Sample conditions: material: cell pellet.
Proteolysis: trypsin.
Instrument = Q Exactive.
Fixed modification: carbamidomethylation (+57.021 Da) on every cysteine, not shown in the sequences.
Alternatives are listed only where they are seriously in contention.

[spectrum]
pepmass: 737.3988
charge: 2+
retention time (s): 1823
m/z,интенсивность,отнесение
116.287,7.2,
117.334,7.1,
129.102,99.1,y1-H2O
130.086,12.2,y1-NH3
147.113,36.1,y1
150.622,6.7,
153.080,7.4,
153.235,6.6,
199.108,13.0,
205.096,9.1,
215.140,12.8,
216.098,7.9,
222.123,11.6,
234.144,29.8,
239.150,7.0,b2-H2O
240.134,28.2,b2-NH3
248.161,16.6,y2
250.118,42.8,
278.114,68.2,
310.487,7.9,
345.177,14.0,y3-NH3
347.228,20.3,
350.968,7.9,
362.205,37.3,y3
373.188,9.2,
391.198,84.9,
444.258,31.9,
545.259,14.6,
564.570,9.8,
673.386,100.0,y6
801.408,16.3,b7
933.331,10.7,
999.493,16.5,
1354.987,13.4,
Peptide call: KQDTTNIPTINTK
Estimated confidence: good
Alternatives: none in contention
Molecular formula: C62H108N18O23; Matched intensity: 45%; Backbone bonds with an ion: 4 of 12; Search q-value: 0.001; Protein: Uncharacterized protein (TPHV1_90081, A0A0B7H0P4); Position in protein: 194-206; Precursor neutral mass: 1472.783 Da